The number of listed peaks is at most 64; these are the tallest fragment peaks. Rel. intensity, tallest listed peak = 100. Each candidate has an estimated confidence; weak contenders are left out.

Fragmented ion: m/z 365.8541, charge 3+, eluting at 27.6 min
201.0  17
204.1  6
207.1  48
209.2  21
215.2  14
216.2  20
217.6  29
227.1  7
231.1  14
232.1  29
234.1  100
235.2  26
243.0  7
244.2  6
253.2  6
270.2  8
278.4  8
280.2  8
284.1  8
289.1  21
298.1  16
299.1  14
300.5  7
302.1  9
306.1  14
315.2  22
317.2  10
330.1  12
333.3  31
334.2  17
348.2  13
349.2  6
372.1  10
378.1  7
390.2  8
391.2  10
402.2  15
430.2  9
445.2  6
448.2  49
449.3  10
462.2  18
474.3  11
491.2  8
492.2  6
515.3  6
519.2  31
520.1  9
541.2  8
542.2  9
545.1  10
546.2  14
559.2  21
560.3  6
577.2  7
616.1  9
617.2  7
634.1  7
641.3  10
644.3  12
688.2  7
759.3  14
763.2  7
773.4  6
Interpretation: KWFGEDVSK
Certainty: 0.99
Runners-up: none found
Molecular formula: C51H74N12O15 | Error: +0.7 ppm | Share of listed intensity explained: 36% | Protein's organism: Bacillus subtilis | Observed mass: 1094.540 Da | Stretches of unproven order: K1-W2, S8-K9
Explained peaks: y_2+ 234.1, y_5++ 289.1, b_2-NH3+ 298.1, b_2+ 315.2, y_3+ 333.3, y_7++ 391.2, b_3-NH3+ 445.2, y_4+ 448.2, y_4+ isotope 449.3, b_3+ 462.2, b_4+ 519.2, b_4+ isotope 520.1, y_5+ 577.2, y_6+ 634.1

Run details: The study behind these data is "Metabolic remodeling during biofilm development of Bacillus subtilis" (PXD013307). The biological source of the sample is Bacillus subtilis subsp. subtilis NCIB 3610 = ATCC 6051 = DSM 10. The sample was digested using trypsin. Fragmentation: HCD. Fragment tolerance: 0.5 m/z.